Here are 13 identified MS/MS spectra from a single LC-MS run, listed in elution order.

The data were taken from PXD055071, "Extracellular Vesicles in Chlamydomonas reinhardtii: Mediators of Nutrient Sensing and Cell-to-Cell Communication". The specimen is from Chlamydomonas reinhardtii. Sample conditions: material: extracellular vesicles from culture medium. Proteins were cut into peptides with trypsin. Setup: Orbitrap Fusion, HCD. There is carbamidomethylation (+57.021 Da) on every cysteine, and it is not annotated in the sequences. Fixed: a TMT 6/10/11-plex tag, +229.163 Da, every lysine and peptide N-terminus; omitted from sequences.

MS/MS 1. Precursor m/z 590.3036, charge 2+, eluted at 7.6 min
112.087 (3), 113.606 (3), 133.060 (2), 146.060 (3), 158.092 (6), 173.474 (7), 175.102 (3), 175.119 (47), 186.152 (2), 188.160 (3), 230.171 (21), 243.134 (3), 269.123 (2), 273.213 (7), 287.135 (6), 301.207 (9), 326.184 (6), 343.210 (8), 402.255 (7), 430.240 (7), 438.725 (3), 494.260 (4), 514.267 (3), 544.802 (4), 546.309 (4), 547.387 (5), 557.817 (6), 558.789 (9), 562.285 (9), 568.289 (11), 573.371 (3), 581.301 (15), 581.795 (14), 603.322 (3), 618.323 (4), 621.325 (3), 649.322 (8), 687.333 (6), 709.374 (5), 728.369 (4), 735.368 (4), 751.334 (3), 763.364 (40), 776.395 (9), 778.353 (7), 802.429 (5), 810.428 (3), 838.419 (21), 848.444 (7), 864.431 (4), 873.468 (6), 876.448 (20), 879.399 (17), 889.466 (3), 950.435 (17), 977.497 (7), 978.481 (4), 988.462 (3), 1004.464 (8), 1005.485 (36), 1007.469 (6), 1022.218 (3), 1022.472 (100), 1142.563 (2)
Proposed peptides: {"ATCSNLER": "99%"}
Formula: C44[13C]4H83N14[15N]O17S | Taxon: Chlamydomonas reinhardtii | Residues whose order the peaks leave open: none
Identified fragments:
ion	m/z
y1	175.119
y5	618.323
y6	778.353
y7	879.399
b1	301.207
b2	402.255
b3	562.285
b4	649.322
b5	763.364
b6	876.448
b7	1005.485
y1-NH3	158.092
y2-NH3	287.135
y4-NH3	514.267
b7-NH3	988.462
a1	273.213
a4	621.325
a5	735.368
a7	977.497
precursor-H2O^2+	581.301
precursor-NH3^2+	581.795
internal LE	243.134
imm(R-NH3)	112.087
cleaved tag	230.171

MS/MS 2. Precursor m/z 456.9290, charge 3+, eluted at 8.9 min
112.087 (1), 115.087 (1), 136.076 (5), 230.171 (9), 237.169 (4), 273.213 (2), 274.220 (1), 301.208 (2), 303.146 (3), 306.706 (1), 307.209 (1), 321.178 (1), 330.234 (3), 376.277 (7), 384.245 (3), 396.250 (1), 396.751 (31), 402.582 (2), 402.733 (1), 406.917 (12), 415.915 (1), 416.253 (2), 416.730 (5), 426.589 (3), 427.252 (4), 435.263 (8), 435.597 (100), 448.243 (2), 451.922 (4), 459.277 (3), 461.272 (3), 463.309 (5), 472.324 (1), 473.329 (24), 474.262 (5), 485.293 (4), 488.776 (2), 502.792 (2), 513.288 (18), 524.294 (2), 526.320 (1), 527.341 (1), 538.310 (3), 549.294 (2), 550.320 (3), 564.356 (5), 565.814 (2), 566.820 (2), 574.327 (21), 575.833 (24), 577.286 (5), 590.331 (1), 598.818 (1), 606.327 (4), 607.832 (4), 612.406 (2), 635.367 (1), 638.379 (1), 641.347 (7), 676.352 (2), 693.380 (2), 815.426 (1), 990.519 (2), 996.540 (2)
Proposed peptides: {"AM[+15.9949]EYRPK": "98%"}
Formula: C55[13C]8H103N13[15N]2O16S | Taxon: Chlamydomonas reinhardtii | Residues whose order the peaks leave open: Y4-R5
Identified fragments:
ion	m/z
y1	376.277
y2	473.329
y2^2+	237.169
y4^2+	396.751
y5^2+	461.272
b1	301.208
b2	448.243
b3	577.286
y3-NH3	612.406
y3-NH3^2+	306.706
b2-CH4SO	384.245
b3-CH4SO	513.288
b4-CH4SO	676.352
a1	273.213
a3	549.294
precursor-CH4SO^3+	435.597
imm(R-NH3)	112.087
imm(Y)	136.076
cleaved tag	230.171

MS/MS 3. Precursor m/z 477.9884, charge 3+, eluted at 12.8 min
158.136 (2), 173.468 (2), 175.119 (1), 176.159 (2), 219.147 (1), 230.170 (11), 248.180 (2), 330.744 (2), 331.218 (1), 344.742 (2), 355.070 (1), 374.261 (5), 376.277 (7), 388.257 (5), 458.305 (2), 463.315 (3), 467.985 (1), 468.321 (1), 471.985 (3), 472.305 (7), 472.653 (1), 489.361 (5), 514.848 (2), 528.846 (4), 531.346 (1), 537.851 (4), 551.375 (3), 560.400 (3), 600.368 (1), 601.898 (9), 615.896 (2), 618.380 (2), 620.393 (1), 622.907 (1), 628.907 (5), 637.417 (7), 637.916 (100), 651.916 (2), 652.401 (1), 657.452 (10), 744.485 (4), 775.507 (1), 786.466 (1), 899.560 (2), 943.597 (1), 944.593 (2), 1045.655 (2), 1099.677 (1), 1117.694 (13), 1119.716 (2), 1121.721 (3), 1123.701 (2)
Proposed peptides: {"TKSPALK": "99%"}
Formula: C57[13C]12H121N12[15N]3O16 | Taxon: Chlamydomonas reinhardtii | Residues whose order the peaks leave open: none
Identified fragments:
ion	m/z
y1	376.277
y2	489.361
y3	560.400
y4	657.452
y5	744.485
y6^2+	551.375
b1	331.218
b2^2+	344.742
b3	775.507
b3^2+	388.257
b5	943.597
b5^2+	472.305
b6^2+	528.846
precursor-H2O^3+	471.985
cleaved tag	230.170
b5 13C	944.593

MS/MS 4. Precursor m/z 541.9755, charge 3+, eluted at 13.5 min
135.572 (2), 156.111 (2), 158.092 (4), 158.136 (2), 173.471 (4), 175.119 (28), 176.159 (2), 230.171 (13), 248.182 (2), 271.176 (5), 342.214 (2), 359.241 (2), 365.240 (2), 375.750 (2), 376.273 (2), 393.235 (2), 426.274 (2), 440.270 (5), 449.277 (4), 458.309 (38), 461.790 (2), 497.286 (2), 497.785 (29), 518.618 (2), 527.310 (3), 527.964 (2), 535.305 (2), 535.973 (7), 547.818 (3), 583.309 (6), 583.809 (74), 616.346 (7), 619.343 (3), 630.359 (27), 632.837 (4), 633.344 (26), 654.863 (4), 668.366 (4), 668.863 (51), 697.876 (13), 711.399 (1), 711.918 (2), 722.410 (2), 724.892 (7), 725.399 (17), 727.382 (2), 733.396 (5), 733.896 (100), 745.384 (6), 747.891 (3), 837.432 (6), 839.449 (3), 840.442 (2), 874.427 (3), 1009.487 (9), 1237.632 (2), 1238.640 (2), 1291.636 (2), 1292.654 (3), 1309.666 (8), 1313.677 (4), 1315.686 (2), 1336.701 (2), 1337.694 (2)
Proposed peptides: {"YKEDGDVAIR": "99%"}
Formula: C66[13C]8H120N16[15N]2O22 | Taxon: Chlamydomonas reinhardtii | Residues whose order the peaks leave open: G5-D6
Identified fragments:
ion	m/z
y1	175.119
y3	359.241
y4	458.309
y6	630.359
y7	745.384
y8	874.427
y9^2+	616.346
b1	393.235
b2^2+	375.750
b3^2+	440.270
b4^2+	497.785
b6^2+	583.809
b7^2+	633.344
b8^2+	668.863
b9^2+	725.399
y1-NH3	158.092
y2-NH3	271.176
y3-NH3	342.214
a1	365.240
precursor-H2O^3+	535.973
cleaved tag	230.171

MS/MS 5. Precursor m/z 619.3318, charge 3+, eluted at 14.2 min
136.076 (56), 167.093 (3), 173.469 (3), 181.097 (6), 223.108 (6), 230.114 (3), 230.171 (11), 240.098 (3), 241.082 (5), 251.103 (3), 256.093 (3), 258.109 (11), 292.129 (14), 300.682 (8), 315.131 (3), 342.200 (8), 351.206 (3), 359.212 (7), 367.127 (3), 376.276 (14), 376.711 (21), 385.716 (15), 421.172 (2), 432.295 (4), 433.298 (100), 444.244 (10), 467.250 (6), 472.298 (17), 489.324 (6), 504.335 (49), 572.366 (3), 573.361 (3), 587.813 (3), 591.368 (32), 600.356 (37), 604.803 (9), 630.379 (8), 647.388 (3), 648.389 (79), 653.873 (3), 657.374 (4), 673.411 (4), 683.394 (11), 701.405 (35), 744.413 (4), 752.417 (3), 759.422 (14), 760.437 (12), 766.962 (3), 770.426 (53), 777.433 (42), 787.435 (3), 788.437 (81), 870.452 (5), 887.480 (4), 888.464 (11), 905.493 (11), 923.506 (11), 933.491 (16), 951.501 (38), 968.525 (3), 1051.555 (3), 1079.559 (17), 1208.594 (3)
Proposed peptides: {"ELQTSYQEGSAGK": "99%"}
Formula: C74[13C]8H132N18[15N]2O28 | Taxon: Chlamydomonas reinhardtii | Residues whose order the peaks leave open: none
Identified fragments:
ion	m/z
y1	376.276
y2	433.298
y3	504.335
y4	591.368
y5	648.389
y6	777.433
y7	905.493
b1	359.212
b2	472.298
b3	600.356
b4	701.405
b5	788.437
b6	951.501
b7	1079.559
b8	1208.594
y4-H2O	573.361
y5-H2O	630.379
y6-H2O	759.422
y7-H2O	887.480
y7-NH3	888.464
y7-H2O^2+	444.244
b4-H2O	683.394
b5-H2O	770.426
b6-H2O	933.491
a3	572.366
a4	673.411
a5	760.437
a6	923.506
internal SY-CO	223.108
internal QT	230.114
internal QE-H2O	240.098
internal SY	251.103
internal QE	258.109
internal YQ	292.129
internal QEG	315.131
internal YQE	421.172
imm(Y)	136.076
cleaved tag	230.171

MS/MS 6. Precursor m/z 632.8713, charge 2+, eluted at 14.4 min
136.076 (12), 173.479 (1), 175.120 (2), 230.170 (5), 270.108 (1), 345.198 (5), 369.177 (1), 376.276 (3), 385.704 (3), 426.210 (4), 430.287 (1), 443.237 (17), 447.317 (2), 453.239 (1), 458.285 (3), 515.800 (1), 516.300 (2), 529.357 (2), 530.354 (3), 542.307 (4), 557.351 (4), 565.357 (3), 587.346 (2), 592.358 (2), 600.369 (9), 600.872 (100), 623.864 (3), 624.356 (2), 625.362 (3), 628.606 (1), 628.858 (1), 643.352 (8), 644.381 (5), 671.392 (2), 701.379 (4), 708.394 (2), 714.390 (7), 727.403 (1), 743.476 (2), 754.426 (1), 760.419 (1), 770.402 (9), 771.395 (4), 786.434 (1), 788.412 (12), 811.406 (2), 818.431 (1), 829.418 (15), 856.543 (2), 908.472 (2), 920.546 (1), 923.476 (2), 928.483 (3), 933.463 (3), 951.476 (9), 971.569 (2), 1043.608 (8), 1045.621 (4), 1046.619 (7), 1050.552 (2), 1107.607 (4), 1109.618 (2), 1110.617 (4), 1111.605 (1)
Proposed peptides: {"DLVNM[+15.9949]AK": "90%"}
Formula: C49[13C]8H99N11[15N]2O16S | Taxon: Chlamydomonas reinhardtii | Residues whose order the peaks leave open: none
Identified fragments:
ion	m/z
y1	376.276
y2	447.317
y4	708.394
y6	920.546
b1	345.198
b2	458.285
b3	557.351
b4	671.392
b5	818.431
y3-CH4SO	530.354
y6-CH4SO	856.543
a2	430.287
a3	529.357
precursor-CH4SO^2+	600.872
precursor-H2O^2+	623.864
precursor-NH3^2+	624.356
cleaved tag	230.170

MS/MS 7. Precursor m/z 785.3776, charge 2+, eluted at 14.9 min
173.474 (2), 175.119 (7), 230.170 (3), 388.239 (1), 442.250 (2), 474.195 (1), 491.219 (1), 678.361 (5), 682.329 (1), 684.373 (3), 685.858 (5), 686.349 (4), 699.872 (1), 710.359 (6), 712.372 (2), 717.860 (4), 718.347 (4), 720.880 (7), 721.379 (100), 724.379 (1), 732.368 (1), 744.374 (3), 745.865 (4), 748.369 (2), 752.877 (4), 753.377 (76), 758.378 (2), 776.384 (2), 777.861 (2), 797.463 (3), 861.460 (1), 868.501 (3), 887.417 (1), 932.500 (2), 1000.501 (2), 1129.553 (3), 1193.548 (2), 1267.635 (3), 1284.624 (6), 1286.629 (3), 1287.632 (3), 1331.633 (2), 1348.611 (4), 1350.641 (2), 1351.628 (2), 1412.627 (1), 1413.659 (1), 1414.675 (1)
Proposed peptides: {"M[+15.9949]ELELAM[+15.9949]NSDR": "90%"}
Formula: C60[13C]4H109N16[15N]O24S2 | Taxon: Chlamydomonas reinhardtii | Residues whose order the peaks leave open: E2-E4, N8-D10
Identified fragments:
ion	m/z
y1	175.119
y4	491.219
y10	1193.548
b4	748.369
b5	861.460
b6	932.500
y4-NH3	474.195
y7-CH4SO	758.378
y8-CH4SO	887.417
y9-CH4SO	1000.501
y10-CH4SO	1129.553
b2-CH4SO	442.250
b4-CH4SO	684.373
b5-CH4SO	797.463
b6-CH4SO	868.501
b10-CH4SO	1331.633
precursor-CH4SO^2+	753.377
cleaved tag	230.170

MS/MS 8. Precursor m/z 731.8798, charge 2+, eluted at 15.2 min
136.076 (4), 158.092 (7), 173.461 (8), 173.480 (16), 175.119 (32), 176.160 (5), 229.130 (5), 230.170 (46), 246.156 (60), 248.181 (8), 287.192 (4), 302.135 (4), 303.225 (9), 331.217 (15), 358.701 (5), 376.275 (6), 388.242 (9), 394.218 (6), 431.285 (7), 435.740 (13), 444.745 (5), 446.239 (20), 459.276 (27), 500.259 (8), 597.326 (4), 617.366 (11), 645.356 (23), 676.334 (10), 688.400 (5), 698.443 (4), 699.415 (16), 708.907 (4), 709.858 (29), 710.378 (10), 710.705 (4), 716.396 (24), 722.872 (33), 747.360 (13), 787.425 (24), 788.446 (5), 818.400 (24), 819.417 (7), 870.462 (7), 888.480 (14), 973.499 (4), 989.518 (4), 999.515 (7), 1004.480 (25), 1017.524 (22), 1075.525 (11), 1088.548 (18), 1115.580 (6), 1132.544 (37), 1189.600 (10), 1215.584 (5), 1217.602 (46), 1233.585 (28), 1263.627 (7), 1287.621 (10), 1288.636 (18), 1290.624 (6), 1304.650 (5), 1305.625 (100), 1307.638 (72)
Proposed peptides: {"TGAWAATEAEAR": "99%"}
Formula: C60[13C]4H100N17[15N]O21 | Taxon: Chlamydomonas reinhardtii | Residues whose order the peaks leave open: none
Identified fragments:
ion	m/z
y1	175.119
y2	246.156
y4	446.239
y6	676.334
y7	747.360
y8	818.400
y9	1004.480
y10	1075.525
y11	1132.544
b1	331.217
b2	388.242
b3	459.276
b4	645.356
b5	716.396
b6	787.425
b7	888.480
b8	1017.524
b9	1088.548
b10	1217.602
b11	1288.636
y1-NH3	158.092
y2-NH3	229.130
b7-H2O	870.462
b8-H2O	999.515
a1	303.225
a3	431.285
a4	617.366
a5	688.400
a10	1189.600
precursor-H2O^2+	722.872
internal ATE	302.135
cleaved tag	230.170

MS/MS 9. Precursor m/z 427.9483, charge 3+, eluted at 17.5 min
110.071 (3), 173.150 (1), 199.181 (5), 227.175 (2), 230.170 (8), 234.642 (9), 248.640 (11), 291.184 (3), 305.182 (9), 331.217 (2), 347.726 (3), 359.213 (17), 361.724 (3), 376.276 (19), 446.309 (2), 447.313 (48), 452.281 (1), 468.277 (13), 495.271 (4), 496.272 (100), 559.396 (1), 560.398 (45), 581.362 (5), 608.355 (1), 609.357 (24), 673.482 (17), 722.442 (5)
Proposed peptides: {"EHILLAK": "99%"}
Formula: C54[13C]8H106N12[15N]2O14 | Residues whose order the peaks leave open: none
Identified fragments:
ion	m/z
y1	376.276
y2	447.313
y3	560.398
y4	673.482
b1	359.213
b2	496.272
b2^2+	248.640
b3	609.357
b3^2+	305.182
b4	722.442
b4^2+	361.724
a1	331.217
a2	468.277
a3	581.362
internal IL-CO	199.181
internal IL	227.175
imm(H)	110.071
cleaved tag	230.170

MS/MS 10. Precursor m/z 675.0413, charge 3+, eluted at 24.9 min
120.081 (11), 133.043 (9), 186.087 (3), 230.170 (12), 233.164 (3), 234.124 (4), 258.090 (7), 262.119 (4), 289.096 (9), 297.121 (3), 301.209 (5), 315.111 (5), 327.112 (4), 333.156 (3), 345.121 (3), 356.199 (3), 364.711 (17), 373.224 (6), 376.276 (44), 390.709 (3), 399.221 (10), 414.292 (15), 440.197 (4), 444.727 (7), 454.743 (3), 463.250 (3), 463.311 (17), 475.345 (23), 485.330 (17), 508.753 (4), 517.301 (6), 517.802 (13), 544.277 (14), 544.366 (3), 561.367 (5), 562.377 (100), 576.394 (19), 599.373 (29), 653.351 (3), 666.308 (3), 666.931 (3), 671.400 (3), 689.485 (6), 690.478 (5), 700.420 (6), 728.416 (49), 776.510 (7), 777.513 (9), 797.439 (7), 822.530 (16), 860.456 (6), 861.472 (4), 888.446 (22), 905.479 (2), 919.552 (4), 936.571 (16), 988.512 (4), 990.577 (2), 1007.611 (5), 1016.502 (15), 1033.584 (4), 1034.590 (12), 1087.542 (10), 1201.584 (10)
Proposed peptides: {"AIANECQANFISVK": "99%"}
Formula: C83[13C]8H149N21[15N]2O26S | Taxon: Chlamydomonas reinhardtii | Residues whose order the peaks leave open: F10-I11
Identified fragments:
ion	m/z
y1	376.276
y2	475.345
y3	562.377
y5	822.530
y6	936.571
y7	1007.611
b1	301.209
b2	414.292
b3	485.330
b4	599.373
b5	728.416
b6	888.446
b7	1016.502
b8	1087.542
b9	1201.584
y3-H2O	544.366
y6-NH3	919.552
y7-NH3	990.577
a5	700.420
a6	860.456
a7	988.512
internal AN	186.087
internal NF-CO	234.124
internal NF	262.119
internal CQ	289.096
internal ANF	333.156
imm(F)	120.081
imm(C(cam))	133.043
cleaved tag	230.170

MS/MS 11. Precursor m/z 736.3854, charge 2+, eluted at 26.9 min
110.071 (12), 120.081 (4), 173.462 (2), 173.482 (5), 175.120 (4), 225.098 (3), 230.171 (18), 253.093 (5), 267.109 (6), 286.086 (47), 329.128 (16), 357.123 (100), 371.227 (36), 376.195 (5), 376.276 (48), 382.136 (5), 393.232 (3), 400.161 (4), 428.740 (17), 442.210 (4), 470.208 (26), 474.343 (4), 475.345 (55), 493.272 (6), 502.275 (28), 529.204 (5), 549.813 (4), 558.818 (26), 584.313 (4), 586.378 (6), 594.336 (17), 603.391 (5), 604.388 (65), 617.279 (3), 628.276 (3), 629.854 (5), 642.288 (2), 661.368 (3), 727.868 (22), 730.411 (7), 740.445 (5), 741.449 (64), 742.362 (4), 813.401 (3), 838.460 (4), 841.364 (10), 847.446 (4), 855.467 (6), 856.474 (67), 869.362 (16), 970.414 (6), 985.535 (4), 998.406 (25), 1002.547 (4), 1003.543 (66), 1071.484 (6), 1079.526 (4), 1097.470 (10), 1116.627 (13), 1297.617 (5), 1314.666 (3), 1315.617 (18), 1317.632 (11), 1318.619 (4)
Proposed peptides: {"YYADAEELLR": "90%"}
Formula: C64[13C]4H103N14[15N]O21 | Taxon: Chlamydomonas reinhardtii | Residues whose order the peaks leave open: Y2-D4
Identified fragments:
ion	m/z
y1	175.120
y6	730.411
y9	1079.526
b1	393.232
b4	742.362
b5	813.401
b7	1071.484
precursor-NH3^2+	727.868
cleaved tag	230.171

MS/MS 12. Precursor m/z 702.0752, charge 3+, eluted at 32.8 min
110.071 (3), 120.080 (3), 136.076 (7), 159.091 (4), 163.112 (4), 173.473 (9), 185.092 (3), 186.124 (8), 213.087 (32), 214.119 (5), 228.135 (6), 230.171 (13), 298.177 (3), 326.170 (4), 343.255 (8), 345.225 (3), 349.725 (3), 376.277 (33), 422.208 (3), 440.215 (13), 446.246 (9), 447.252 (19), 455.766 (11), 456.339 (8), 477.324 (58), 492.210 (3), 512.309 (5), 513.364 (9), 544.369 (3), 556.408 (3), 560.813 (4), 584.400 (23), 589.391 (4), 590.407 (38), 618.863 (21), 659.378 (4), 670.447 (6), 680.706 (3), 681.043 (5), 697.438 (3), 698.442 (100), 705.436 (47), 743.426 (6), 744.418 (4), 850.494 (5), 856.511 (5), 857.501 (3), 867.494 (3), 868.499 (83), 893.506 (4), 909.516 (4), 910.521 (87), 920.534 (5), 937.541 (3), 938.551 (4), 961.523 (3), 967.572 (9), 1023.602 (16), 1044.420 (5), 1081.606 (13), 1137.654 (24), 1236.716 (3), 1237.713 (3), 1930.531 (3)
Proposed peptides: {"ILGANPDINVYDITK": "99%"}
Formula: C90[13C]8H160N20[15N]2O28 | Taxon: Chlamydomonas reinhardtii | Residues whose order the peaks leave open: P6-D7
Identified fragments:
ion	m/z
y1	376.277
y2	477.324
y3	590.407
y4	705.436
y5	868.499
y6	967.572
y7	1081.606
b1	343.255
b2	456.339
b3	513.364
b4	584.400
b5	698.442
b7	910.521
b8	1023.602
b9	1137.654
b10	1236.716
y5-H2O	850.494
a5	670.447
internal PD-CO	185.092
internal NV-CO	186.124
internal PD	213.087
internal NV	214.119
internal IN	228.135
internal PDI	326.170
internal NPDI	440.215
internal NVYD	492.210
imm(Y)	136.076
cleaved tag	230.171
b10 13C	1237.713

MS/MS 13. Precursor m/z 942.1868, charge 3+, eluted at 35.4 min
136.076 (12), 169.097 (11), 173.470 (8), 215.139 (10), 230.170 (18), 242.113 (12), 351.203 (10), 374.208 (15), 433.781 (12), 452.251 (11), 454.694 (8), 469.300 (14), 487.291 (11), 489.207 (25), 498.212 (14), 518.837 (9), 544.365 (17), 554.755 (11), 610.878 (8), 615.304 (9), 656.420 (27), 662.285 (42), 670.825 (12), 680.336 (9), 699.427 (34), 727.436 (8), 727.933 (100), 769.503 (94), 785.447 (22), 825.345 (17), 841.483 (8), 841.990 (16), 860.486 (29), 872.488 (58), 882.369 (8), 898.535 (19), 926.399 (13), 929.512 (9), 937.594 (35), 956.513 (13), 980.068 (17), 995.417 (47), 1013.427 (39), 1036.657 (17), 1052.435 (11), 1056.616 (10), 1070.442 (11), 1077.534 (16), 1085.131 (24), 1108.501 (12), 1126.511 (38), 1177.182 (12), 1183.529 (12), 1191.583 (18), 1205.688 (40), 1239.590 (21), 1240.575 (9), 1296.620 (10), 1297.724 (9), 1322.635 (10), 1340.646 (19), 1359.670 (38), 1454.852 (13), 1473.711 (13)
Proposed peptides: {"LELALPAVTTINPANGCPSSLTLSR": "90%"}
Formula: C120[13C]4H211N32[15N]O39S | Residues whose order the peaks leave open: L1-A4, P6-A7, T9-I11, P13-A14, G16-C17, P18-R25
Identified fragments:
ion	m/z
y8	860.486
y10	1077.534
y11	1191.583
y13	1359.670
y13^2+	680.336
y14	1473.711
b4	656.420
b5	769.503
b7	937.594
b8	1036.657
cleaved tag	230.170